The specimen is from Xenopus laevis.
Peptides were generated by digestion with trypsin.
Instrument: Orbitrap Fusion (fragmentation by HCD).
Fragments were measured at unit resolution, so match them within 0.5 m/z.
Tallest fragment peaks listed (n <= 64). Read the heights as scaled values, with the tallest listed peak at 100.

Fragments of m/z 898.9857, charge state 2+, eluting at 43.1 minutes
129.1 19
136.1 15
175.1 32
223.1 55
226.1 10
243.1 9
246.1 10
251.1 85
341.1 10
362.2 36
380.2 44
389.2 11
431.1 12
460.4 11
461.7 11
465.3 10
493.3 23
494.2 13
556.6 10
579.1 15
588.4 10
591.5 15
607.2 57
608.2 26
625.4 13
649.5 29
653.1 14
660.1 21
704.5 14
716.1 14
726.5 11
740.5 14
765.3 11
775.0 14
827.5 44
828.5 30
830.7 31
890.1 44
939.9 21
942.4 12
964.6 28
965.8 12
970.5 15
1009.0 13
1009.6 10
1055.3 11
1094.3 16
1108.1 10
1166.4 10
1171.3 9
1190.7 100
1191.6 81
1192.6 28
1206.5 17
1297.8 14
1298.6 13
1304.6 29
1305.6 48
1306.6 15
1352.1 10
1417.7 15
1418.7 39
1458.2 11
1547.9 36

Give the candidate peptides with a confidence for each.
HLEINPEHPIVETLR
Probability: 0.99

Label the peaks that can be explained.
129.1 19 ?
136.1 15 ?
175.1 32 y1+
223.1 55 a2+
226.1 10 ?
243.1 9 ?
246.1 10 ?
251.1 85 b2+
341.1 10 ?
362.2 36 b3-H2O+
380.2 44 b3+
389.2 11 y3+
431.1 12 ?
460.4 11 ?
461.7 11 ?
465.3 10 a4+
493.3 23 b4+
494.2 13 ?
556.6 10 ?
579.1 15 ?
588.4 10 ?
591.5 15 ?
607.2 57 b5+
608.2 26 b5+ isotope
625.4 13 ?
649.5 29 ?
653.1 14 y11++
660.1 21 ?
704.5 14 b6+
716.1 14 ?
726.5 11 ?
740.5 14 ?
765.3 11 ?
775.0 14 ?
827.5 44 y7+
828.5 30 y7+ isotope
830.7 31 y14++
890.1 44 p-H2O++
939.9 21 ?
942.4 12 ?
964.6 28 y8+
965.8 12 y8+ isotope
970.5 15 b8+
1009.0 13 ?
1009.6 10 ?
1055.3 11 ?
1094.3 16 ?
1108.1 10 ?
1166.4 10 ?
1171.3 9 ?
1190.7 100 y10+
1191.6 81 y10+ isotope
1192.6 28 ?
1206.5 17 ?
1297.8 14 ?
1298.6 13 ?
1304.6 29 y11+
1305.6 48 ?
1306.6 15 ?
1352.1 10 ?
1417.7 15 y12+
1418.7 39 ?
1458.2 11 ?
1547.9 36 ?

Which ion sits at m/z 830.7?
The peak at m/z 830.7 belongs to y14++, i.e. the last 14 residues (LEINPEHPIVETLR), charge 2+.

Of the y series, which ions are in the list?
y1, y3, y7, y8, y10, y11, y12 and y14.